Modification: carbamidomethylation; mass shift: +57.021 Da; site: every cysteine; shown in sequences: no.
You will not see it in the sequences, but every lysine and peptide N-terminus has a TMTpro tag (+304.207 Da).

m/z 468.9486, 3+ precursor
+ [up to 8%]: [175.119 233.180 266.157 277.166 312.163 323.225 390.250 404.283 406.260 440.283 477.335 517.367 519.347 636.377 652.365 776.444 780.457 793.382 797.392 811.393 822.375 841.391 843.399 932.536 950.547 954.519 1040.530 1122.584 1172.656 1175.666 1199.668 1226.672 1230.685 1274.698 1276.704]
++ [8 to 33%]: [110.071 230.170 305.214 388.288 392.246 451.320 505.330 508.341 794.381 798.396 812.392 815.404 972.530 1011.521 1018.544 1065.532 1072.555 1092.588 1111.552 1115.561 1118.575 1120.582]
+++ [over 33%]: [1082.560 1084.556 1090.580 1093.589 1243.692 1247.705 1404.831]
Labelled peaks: -
Ranked matches: none found
Precursor neutral mass: 1403.824 Da

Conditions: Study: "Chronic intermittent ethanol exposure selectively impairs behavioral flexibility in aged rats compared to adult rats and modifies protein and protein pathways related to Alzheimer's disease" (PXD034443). The sample under study is from Rattus norvegicus. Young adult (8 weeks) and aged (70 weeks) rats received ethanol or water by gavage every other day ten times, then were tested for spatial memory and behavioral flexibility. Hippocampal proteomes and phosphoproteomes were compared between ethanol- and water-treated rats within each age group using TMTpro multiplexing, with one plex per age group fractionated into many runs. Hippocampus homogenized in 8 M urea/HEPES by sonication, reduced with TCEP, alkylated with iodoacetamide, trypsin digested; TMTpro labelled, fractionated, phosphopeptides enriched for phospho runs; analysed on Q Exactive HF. Proteins were subjected to digestion with trypsin. Mass spectrometer: Q Exactive HF.